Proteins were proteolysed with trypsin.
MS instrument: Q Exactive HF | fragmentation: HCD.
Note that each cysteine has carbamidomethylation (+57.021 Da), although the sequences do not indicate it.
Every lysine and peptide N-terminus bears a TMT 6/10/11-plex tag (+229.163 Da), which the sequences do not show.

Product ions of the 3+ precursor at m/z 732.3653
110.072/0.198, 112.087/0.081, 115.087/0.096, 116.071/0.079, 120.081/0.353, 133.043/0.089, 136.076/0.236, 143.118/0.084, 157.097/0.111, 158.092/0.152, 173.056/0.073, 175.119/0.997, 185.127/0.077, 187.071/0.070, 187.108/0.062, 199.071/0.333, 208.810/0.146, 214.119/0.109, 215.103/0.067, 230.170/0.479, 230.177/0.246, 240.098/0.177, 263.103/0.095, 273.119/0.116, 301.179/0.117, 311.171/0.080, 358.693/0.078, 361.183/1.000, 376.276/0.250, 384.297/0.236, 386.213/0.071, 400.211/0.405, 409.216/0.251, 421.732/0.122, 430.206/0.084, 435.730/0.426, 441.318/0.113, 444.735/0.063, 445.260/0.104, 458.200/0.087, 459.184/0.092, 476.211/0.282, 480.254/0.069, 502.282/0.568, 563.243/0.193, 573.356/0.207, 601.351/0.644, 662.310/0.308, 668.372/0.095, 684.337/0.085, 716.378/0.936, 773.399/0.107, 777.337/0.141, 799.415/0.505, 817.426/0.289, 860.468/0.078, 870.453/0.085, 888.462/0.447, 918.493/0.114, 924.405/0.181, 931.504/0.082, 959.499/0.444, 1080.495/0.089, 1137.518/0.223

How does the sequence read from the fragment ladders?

The precursor at m/z 732.3653 with charge 3+ has a neutral mass of 2194.074 Da.

We read the y series from the C-terminus, starting from water plus a proton (19.018):
y1 175.119: +156.101 = R
y ion 361.183: +186.064 = tentatively W, or A + D, or E + G, order unknown
y ion 476.211: +115.028 = maybe D
y ion 563.243: +87.032 = S
y ion 662.310: +99.067 = V
y ion 777.337: +115.027 = D
y ion 924.405: +147.068 = F
y ion 1080.495: +156.090 = tentatively R, or G + V, order unknown
y ion 1137.518: +57.023 = G
The last y ion falls 1057.56 short of MH+, which corresponds to residues not identified by this step

b ions in order from the N-terminus, measured from a proton (1.007):
b ion 445.260: +444.253 = tentatively N + T, or Q + S, after taking off the terminal +229.16, order unknown
b ion 502.282: +57.022 = G
b ion 601.351: +99.069 = V
b ion 716.378: +115.027 = D
b ion 817.426: +101.048 = T
b ion 888.462: +71.036 = A
b ion 959.499: +71.037 = A

Between the cleavages of b 959.499 and y 1137.518, by the precursor mass: 99.07 = V

Partial sequence: [444.253]GVDTAAVG[156.090]FDVS[115.028][186.064]R.

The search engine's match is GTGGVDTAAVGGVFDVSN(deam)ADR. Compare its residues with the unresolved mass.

The gap of 444.253 is (tmt)-GTG, calculated 444.254.
The gap of 156.090 is GV, calculated 156.090.
The gap of 115.028 is N(deam), calculated 115.027.
The gap of 186.064 is AD, calculated 186.064.
The peptide's calculated mass is 2194.070 Da.

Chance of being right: 99%
Annotation:
y3 361.183
y1 175.119
b6 716.378
b5 601.351
b4 502.282
b7-H2O 799.415
whole tag 230.170
b8 888.462
b9 959.499
imm(F) 120.081
y6 662.310
b7 817.426
y4 476.211
y11 1137.518
a5 573.356
y5 563.243
y8 924.405
y1-NH3 158.092
y7 777.337
y2-NH3 273.119
internal GV 157.097
internal GGV 214.119
b3 445.260
internal FD 263.103
y4-NH3 459.184
y10 1080.495
y4-H2O 458.200
b8-H2O 870.453
a9 931.504
imm(R-NH3) 112.087
a8 860.468
internal N(deam)A 187.071
internal VD 215.103
internal VS 187.108